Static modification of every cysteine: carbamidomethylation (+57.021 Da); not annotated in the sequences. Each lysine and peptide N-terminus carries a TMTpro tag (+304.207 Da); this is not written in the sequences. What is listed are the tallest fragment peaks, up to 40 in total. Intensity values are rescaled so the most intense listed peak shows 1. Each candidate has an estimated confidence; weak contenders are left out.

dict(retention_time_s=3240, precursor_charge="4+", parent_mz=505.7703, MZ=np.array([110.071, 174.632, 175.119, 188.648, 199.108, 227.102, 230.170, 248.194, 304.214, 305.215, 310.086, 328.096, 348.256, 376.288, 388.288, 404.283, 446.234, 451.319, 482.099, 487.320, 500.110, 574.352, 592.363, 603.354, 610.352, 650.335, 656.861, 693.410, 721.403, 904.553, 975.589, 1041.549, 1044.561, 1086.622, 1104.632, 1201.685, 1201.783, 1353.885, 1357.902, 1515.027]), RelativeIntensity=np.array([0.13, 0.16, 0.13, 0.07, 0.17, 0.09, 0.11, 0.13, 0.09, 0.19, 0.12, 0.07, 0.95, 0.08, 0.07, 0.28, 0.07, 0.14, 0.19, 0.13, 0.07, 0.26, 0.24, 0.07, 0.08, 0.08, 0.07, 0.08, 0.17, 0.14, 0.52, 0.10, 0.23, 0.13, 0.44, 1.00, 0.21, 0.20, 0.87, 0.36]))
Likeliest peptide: VTSEPEAVS(ph)EKR
Estimated confidence: near certain, 99%
Formula: C71[13C]14H145N18[15N]4O31P
Matched intensity: 47%
Observed mass: 2019.052 Da
Stretches of unproven order: T2-S3, P5-E10
Ion assignments: {"y8-H3PO4": 1201.685, "y6-H3PO4": 975.589, "y7-H3PO4": 1104.632, "b1": 404.283, "b3-H2O": 574.352, "b3": 592.363, "cleaved tag": 305.215, "b4": 721.403, "internal EP-CO": 199.108, "y5-H3PO4": 904.553, "b2-H2O": 487.320, "y1": 175.119, "internal EP": 227.102, "y2^2": 304.214, "y8^2": 650.335, "a4": 693.410, "a1": 376.288}

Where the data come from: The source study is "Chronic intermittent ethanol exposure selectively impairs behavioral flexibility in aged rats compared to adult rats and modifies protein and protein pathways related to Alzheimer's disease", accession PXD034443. Organism: Rattus norvegicus. Sample conditions: material: hippocampus; time: aged (70 weeks old at start); extract: phosphopeptide enrichment; tmt mix: ethanol gavage and water gavage rats; fraction: 4. The peptides result from digestion with trypsin. Instrument used: Q Exactive HF.